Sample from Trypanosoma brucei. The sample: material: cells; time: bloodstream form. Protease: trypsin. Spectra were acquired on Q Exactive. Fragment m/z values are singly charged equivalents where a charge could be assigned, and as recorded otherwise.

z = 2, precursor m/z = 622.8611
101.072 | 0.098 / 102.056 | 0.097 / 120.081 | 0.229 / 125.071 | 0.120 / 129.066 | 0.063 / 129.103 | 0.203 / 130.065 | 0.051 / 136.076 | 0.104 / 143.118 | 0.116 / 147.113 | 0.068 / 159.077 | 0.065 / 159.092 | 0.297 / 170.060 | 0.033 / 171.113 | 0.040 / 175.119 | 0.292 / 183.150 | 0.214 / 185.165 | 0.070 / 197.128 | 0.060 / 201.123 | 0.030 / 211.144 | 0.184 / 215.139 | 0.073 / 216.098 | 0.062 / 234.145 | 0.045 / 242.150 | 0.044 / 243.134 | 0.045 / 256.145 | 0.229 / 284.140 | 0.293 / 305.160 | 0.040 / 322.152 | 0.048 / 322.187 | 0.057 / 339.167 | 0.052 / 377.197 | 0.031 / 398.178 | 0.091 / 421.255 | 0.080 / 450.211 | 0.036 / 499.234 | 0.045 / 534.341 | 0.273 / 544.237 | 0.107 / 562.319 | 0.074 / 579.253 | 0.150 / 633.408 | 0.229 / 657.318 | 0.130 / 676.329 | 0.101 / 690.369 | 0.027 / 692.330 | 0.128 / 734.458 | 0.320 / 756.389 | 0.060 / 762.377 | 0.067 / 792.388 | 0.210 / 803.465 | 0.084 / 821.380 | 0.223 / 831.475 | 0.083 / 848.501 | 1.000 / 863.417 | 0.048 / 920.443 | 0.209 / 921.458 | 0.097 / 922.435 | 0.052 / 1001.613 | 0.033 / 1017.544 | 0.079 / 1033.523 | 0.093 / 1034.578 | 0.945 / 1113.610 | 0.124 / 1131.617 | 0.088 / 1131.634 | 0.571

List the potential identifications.
  LPWNTVLVFR - 0.99

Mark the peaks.
120.081 -> imm. F | 159.092 -> imm. W | 175.119 -> y1 | 183.150 -> a2 | 201.123 -> TV internal | 211.144 -> b2 | 216.098 -> NT internal | 256.145 -> PW-CO internal | 284.140 -> PW internal | 305.160 -> y2-NH3 | 322.187 -> y2 | 421.255 -> y3 | 499.234 -> PWNT internal | 534.341 -> y4 | 633.408 -> y5 | 734.458 -> y6 | 831.475 -> y7-NH3 | 848.501 -> y7 | 1017.544 -> y8-NH3 | 1034.578 -> y8 | 1131.634 -> y9

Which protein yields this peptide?
Uncharacterized protein (Tb07.27E10.150, Q57ZJ0), residues 601 to 610.

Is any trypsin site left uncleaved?
It has none.